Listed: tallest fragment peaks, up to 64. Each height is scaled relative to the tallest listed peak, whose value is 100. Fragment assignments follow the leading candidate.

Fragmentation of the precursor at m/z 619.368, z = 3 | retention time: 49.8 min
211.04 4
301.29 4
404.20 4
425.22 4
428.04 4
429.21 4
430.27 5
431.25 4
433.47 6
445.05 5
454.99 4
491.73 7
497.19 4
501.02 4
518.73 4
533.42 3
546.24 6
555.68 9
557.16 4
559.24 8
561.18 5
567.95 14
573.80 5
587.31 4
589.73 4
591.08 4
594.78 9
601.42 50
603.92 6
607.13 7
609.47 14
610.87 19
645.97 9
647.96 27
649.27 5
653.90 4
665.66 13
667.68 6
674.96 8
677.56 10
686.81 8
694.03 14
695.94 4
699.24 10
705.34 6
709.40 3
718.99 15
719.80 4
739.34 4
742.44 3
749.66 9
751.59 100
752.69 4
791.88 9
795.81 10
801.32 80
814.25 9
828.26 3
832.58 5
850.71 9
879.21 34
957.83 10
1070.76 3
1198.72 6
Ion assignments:
665.66: y12++
694.03: y13++
751.59: y14++
801.32: y15++
850.71: y16++
879.21: y17++
1070.76: b11+
677.56: b14++
709.40: b8-H2O+
791.88: b16++ or y15-H2O++
Best hit: VGVVDGSLTELVAILDKK 0.99
Molecular formula: C83H146N20O27 | Monoisotopic mass: 1855.0666 Da | Explained intensity: 40% | Backbone bonds with an ion: 8 of 17 | From protein: Glyceraldehyde-3-phosphate dehydrogenase (gapB, F9UM10) | Residues: 240-257 | Species: Lactiplantibacillus plantarum | Order not shown by the fragments: S7-L11, V12-I14, L15-K18

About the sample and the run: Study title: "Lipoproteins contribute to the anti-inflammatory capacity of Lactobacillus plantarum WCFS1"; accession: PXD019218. This sample is of Lactiplantibacillus plantarum WCFS1 origin. Culture supernatant proteins TCA-precipitated, SDS-PAGE, five gel slices per sample, in-gel trypsin digestion, C18 cleanup, nanoLC (EASY-nLC) on LTQ Orbitrap XL, label-free quantitation. Sample conditions: strain: WCFS1; material: culture supernatant proteins; medium: chemically defined medium; extract: TCA precipitation, SDS-PAGE gel slices; genotype: lgt deletion mutant; fraction: gel slice 5. The peptides result from digestion with trypsin. Fragmentation used: CID. Fragment masses are of low resolution, good to about 0.5 m/z.